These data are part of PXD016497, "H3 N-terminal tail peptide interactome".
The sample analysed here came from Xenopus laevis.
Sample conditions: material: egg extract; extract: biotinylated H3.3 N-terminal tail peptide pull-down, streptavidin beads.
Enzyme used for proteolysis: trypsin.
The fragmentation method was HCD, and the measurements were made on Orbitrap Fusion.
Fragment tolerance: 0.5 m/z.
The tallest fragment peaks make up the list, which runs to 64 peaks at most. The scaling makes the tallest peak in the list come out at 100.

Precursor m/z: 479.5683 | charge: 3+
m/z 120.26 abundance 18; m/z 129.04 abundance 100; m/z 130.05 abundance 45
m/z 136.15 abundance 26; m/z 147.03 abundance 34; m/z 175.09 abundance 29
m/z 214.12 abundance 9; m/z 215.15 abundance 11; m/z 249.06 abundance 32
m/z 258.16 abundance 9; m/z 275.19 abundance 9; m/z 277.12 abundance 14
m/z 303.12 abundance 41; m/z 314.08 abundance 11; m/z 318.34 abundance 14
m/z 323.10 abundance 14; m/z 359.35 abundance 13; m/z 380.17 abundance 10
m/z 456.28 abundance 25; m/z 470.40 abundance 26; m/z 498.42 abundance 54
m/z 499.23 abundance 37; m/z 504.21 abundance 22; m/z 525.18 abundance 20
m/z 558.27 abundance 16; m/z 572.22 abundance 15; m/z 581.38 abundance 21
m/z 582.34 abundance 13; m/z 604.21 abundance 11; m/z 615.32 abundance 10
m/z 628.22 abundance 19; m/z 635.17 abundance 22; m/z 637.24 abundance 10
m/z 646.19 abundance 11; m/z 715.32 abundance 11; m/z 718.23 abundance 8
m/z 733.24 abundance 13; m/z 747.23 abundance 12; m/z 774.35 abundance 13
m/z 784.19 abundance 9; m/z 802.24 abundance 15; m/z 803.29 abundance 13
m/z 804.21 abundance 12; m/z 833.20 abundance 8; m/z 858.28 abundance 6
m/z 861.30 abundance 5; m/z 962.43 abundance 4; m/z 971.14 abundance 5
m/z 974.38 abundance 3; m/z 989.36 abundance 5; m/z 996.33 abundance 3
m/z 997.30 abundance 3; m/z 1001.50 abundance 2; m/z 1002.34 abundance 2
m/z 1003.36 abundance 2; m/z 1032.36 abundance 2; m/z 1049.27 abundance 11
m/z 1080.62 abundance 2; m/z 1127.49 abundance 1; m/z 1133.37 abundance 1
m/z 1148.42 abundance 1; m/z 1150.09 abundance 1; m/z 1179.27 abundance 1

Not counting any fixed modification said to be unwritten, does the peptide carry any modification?
Negative.

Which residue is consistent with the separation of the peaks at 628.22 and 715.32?
For a gap of 87.10, the match is serine (S), with residue mass 87.03.

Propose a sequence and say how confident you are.
GRLEGDSSHGFFK
Match probability: 99%

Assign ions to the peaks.
y1+ 147.03; y5+ 635.17; y5++ 318.34; b2+ 214.12; b4+ 456.28; b6+ 628.22; b7+ 715.32; b8+ 802.24; b9++ 470.40; b10+ 996.33; b11++ 572.22; b12++ 646.19; y1-H2O+ 129.04; y2-NH3+ 277.12; b8-H2O+ 784.19; y4+ or b10++ 498.42; immonium F 120.26; b10+ 13C 997.30